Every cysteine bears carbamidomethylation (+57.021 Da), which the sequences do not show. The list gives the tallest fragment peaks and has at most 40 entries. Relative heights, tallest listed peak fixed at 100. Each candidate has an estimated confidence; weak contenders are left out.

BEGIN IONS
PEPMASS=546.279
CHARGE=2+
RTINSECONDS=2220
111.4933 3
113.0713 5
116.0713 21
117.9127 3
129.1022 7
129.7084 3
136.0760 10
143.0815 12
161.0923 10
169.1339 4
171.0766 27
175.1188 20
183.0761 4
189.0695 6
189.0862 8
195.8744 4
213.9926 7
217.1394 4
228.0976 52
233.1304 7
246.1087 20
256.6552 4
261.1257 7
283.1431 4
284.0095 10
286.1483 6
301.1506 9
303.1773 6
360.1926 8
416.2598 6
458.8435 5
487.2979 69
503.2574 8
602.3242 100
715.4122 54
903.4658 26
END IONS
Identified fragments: 175.1188 (y1); 303.1773 (y2); 416.2598 (y3); 487.2979 (y4); 602.3242 (y5); 715.4122 (y6); 903.4658 (y8); 189.0862 (b2); 246.1087 (b3); 286.1483 (y2-NH3); 171.0766 (b2-H2O); 228.0976 (b3-H2O); 161.0923 (a2); 189.0695 (int. GM)
Ranking:
1. STGMLN[+0.9840]AIQR: 99%
Modified residues: deamidation on N6
Elemental formula: C44H78N14O16S
Calculated mass: 1090.5441 Da
Share of listed intensity explained: 73%
Bonds covered: 8 of 9
From protein: Transmembrane protein 168 (TMEM168, Q9H0V1)
Residues: 444-453
Measured neutral mass: 1090.543 Da

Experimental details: The sample was prepared from Homo sapiens. The protease here was trypsin. Fragmentation mode: HCD.